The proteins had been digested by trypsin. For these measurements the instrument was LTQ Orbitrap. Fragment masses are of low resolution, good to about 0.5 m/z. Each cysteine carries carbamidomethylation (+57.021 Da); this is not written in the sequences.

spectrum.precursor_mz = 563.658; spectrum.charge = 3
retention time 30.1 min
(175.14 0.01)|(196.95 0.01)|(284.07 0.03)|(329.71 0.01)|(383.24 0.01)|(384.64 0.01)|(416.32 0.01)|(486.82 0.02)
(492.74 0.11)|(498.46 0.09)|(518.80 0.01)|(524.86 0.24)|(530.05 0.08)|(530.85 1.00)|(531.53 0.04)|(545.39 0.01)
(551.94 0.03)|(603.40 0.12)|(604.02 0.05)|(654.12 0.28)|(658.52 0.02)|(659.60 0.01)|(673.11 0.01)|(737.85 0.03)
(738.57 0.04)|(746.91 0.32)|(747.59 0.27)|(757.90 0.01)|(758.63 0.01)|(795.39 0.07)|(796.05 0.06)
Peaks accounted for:
- 658.52: y5
- 530.05: y10^2
- 654.12: y12^2
- 746.91: y13^2
- 498.46: y13^3
- 795.39: y14^2
- 530.85: y14^3
- 737.85: y13-H2O^2
- 524.86: y14-H2O^3
- 603.40: y11^2 or a5
- 659.60: y5 isotope
Likeliest peptide: VPWTFGGGTKLEIKR (prob. 99%)
Elemental formula: C79H125N21O20
Calculated monoisotopic mass: 1687.9410 Da
Matched intensity: 74%
Bonds covered: 5 of 14
Stretches of unproven order: T4-F5, G6-K10, L11-R15